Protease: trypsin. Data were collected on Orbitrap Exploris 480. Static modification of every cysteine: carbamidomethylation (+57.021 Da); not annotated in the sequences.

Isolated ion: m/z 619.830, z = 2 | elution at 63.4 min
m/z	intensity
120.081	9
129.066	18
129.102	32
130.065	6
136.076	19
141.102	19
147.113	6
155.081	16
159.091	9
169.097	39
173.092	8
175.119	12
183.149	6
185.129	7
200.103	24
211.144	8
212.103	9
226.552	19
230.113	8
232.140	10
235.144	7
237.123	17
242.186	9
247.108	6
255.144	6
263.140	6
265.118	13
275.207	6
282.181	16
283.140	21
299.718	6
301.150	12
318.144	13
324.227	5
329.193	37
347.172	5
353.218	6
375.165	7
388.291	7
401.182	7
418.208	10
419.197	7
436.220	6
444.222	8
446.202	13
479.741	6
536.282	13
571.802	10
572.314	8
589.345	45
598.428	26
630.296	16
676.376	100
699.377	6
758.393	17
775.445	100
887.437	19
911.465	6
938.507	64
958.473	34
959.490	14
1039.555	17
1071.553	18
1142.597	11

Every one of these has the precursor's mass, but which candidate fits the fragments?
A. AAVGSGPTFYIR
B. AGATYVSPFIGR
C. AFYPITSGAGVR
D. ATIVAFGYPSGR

B fits best. Matched b and y ions stand at 2 for A, 10 for B, 1 for C and 3 for D.

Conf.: confident, 99%
Fragment annotation: y_1+ = 175.119, y_2+ = 232.140, y_5+ = 589.345, y_6+ = 676.376, y_7+ = 775.445, y_8+ = 938.507, y_9+ = 1039.555, b_2+ = 129.066, b_3+ = 200.103, b_4+ = 301.150, y_5-NH3+ = 572.314, b_4-H2O+ = 283.140, b_5-H2O+ = 446.202, int(AT-H2O) = 155.081, int(AT) = 173.092, int(GAT-H2O) = 212.103, int(GAT) = 230.113, int(YV-CO) = 235.144, int(TY-CO) = 237.123, int(TY-H2O) = 247.108, int(YV) = 263.140, int(TY) = 265.118, Imm-F = 120.081, Imm-Y = 136.076